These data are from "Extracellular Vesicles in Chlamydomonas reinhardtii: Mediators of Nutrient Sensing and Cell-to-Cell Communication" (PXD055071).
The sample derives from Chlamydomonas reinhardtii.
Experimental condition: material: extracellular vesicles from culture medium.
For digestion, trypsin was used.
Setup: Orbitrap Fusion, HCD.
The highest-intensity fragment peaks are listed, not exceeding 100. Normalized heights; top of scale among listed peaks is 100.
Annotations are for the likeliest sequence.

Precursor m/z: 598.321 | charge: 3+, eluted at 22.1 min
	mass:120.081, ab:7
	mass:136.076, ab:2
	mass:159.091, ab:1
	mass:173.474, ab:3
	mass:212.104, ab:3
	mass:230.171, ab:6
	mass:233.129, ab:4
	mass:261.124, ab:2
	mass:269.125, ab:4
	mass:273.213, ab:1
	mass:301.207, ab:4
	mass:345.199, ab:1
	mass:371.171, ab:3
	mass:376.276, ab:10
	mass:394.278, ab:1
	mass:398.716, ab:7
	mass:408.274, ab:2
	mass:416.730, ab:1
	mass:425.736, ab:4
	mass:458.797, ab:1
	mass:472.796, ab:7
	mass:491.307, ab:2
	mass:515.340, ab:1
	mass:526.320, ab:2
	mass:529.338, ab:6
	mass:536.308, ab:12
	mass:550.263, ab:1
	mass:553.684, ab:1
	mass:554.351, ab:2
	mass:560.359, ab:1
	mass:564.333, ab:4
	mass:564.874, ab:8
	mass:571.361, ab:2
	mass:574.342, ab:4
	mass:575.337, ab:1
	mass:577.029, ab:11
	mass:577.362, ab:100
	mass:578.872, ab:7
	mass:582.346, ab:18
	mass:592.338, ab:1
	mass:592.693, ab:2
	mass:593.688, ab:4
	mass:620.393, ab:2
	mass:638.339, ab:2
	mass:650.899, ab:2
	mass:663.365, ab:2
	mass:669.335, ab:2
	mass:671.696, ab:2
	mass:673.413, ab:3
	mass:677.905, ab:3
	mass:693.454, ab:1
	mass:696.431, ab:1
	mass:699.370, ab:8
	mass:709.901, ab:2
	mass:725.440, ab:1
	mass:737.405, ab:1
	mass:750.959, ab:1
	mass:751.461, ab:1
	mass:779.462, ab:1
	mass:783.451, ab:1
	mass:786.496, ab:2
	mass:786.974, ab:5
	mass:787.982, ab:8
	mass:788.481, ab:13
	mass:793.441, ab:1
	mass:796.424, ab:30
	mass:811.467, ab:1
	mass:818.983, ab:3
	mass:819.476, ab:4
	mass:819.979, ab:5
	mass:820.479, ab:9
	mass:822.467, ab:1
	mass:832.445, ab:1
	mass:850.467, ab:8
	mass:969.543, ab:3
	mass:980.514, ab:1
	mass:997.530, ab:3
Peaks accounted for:
  120.081 imm(F)
  136.076 imm(Y)
  230.171 tag ion
  269.125 PNG internal
  273.213 a1+
  301.207 b1+
  376.276 y1+
  398.716 y4++
  536.308 y2+
  550.263 PPSPNG internal
  554.351 a4+
  564.333 b4-H2O+
  582.346 b4+
  699.370 y3+
  793.441 b6+
  796.424 y4+
  822.467 a7+
  832.445 b7-H2O+
  850.467 b7+
  969.543 a8+
  980.514 b8-NH3+
  997.530 b8+
Best match: [+229.1629]-APPSPNGFPYC[+57.0215]K[+229.1629]
Posterior probability: 0.99
Competing matches: none
Mods: a TMT 6/10/11-plex tag on the N-terminus, carbamidomethylation on C11 and a TMT 6/10/11-plex tag on K12
Molecular formula: C77[13C]8H127N17[15N]2O21S
Share of listed intensity explained: 34%
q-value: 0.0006
Observed mass: 1791.941 Da
Specificity: one end was not made by the enzyme